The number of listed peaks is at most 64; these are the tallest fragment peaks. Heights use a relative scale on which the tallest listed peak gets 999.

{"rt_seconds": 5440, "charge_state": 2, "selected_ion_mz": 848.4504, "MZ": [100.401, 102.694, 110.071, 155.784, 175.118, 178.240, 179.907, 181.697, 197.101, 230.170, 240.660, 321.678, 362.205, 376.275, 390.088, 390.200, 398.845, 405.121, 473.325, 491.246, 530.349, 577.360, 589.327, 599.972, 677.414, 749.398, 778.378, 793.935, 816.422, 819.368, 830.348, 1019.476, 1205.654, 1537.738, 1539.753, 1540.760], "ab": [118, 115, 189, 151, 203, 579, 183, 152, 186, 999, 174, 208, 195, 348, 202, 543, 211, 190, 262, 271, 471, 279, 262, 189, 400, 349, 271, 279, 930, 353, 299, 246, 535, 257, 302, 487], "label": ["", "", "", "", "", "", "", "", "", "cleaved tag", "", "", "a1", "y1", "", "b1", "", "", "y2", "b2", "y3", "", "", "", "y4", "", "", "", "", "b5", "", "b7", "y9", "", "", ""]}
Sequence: (tmt)-C(cam)TPAC(cam)ISFGPK(tmt)
Reliability: 99%
Other candidates: none in contention
Modifications: a TMT 6/10/11-plex tag on the N-terminus, carbamidomethylation on C1, carbamidomethylation on C5 and a TMT 6/10/11-plex tag on K11
Mass error: -1.6 ppm
Explained intensity: 41%
Bonds covered: 7 of 10
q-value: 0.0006
Protein match: Heat shock 70 kDa protein 4 (HSPA4, A0ABI7ZTF3)
Protein's organism: Felis catus
Precursor neutral mass: 1694.886 Da
Residues the ladder does not order: P3-C5, I6-S7

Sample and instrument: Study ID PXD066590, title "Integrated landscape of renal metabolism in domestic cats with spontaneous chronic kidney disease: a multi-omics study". Species sampled: Felis catus. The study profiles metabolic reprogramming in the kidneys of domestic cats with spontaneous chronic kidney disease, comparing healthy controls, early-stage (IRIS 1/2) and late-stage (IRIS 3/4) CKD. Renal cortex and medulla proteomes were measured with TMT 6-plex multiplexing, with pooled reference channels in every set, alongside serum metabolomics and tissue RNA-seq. Experimental condition: material: kidney cortex. The peptides come from proteins digested with trypsin. Mass spectrometer: Orbitrap Fusion Lumos.